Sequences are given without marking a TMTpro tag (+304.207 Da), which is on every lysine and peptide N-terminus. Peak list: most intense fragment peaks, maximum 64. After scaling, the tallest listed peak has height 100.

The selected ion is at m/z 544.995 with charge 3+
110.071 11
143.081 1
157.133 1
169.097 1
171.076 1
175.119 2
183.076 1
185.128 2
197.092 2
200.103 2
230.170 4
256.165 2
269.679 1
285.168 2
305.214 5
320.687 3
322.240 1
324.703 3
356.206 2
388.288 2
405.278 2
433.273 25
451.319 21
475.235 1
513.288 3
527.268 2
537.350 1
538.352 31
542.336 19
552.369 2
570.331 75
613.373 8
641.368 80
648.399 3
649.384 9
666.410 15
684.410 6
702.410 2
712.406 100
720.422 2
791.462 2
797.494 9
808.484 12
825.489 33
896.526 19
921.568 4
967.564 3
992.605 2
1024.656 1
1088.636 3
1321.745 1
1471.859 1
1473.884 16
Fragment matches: 110.071 [immonium H], 143.081 [int. AA], 157.133 [int. AL-CO], 185.128 [int. AL], 200.103 [int. AQ], 256.165 [int. AAL], 269.679 [y2(2+)], 305.214 [tag ion], 324.703 [y3-H2O(2+)], 405.278 [a1], 433.273 [b1], 451.319 [y1], 538.352 [y2], 542.336 [a2], 570.331 [b2], 613.373 [a3], 641.368 [b3], 648.399 [y3-H2O], 649.384 [y3-NH3], 666.410 [y3], 684.410 [a4], 712.406 [b4], 720.422 [y4-NH3], 791.462 [y5-NH3], 797.494 [a5], 808.484 [y5], 825.489 [b5], 896.526 [b6], 921.568 [y6], 967.564 [b7], 992.605 [y7]
Peptide matches:
1. QHAALAAQSK (very strong)
Matched intensity: 90% | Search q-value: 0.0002

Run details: The sample was sourced from Mus musculus. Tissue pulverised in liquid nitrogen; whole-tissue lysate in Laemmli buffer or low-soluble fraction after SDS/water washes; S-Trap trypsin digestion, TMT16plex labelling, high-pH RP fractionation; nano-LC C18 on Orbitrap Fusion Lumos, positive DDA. Sample details: strain: C57BL/6J; genotype: wild type; mixed in run: ages 6, 15, 24 and 30 months. The peptides come from proteins digested with trypsin. Measured on Orbitrap Fusion Lumos.